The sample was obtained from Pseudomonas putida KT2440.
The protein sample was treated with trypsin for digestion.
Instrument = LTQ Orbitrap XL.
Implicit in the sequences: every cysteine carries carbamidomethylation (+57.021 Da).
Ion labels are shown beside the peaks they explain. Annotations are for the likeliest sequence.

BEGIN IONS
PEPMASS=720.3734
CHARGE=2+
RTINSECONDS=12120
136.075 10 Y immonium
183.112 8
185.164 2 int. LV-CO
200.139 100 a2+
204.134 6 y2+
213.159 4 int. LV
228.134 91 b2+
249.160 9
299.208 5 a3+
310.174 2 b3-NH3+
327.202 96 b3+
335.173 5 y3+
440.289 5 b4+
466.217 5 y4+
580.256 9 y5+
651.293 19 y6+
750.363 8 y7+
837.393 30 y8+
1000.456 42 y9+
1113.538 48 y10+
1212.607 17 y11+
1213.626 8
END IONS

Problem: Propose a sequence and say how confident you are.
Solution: NLVLYSVANMMGK
Match confidence: 99%

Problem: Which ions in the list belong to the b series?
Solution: b2, b3 and b4.

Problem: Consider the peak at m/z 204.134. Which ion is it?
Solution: m/z 204.134 is due to y2+, that is, the last 2 residues (GK), charge 1+.

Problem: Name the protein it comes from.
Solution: DUF4174 domain-containing protein (PP_2396, Q88K95), residues 79 to 91.